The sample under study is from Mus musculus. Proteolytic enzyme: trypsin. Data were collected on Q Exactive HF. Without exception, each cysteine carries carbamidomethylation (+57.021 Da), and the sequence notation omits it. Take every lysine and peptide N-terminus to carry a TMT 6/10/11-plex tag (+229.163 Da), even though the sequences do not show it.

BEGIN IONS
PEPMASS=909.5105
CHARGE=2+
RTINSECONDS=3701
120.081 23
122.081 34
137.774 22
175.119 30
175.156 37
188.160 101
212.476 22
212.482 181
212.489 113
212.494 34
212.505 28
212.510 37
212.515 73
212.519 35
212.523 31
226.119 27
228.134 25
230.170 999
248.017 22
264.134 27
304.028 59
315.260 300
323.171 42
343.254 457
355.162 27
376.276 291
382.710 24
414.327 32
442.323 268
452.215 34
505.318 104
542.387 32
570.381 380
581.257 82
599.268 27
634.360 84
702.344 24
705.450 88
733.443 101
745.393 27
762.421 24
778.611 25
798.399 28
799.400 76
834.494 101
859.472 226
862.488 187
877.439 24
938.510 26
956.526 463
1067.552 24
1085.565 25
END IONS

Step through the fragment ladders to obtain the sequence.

A precursor at m/z 909.5105 with charge 2+ means a neutral mass of 1817.006 Da.

y ions: C-terminus first, starting mass water plus a proton (19.018):
y1 376.276: +357.258 = K(+229.16)
y2 505.318: +129.042 = E
y3 634.360: +129.042 = E
y4 762.421: +128.061 = Q
y5 859.472: +97.051 = P
y6 956.526: +97.054 = P
y7 1085.565: +129.039 = E
From the last y ion up to MH+: 732.45 = a stretch that the mass alone does not identify

Starting from a proton (1.007), the b series reads from the N-terminus:
b1 343.254: +342.247 = L/I with the terminal +229.16
b2 442.323: +99.069 = V
b3 570.381: +128.058 = Q
b4 733.443: +163.062 = Y
b5 862.488: +129.045 = E

matched_peptide = LVQYEPPQEEK; calculated_mass = 1816.998 Da. The steps do not tell L from I, so the letters chosen there are not shown by the ladders.

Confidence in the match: 99%
Ions assigned: 226.119 = internal PQ, 228.134 = internal VQ, 230.170 = tag ion, 315.260 = a1+, 323.171 = internal PPQ, 343.254 = b1+, 355.162 = internal PQE, 376.276 = y1+, 414.327 = a2+, 442.323 = b2+, 452.215 = internal EPPQ, 505.318 = y2+, 542.387 = a3+, 570.381 = b3+, 581.257 = internal PPQEE, 634.360 = y3+, 705.450 = a4+, 733.443 = b4+, 745.393 = y4-NH3+, 762.421 = y4+, 834.494 = a5+, 859.472 = y5+, 862.488 = b5+, 938.510 = y6-H2O+, 956.526 = y6+, 1067.552 = y7-H2O+, 1085.565 = y7+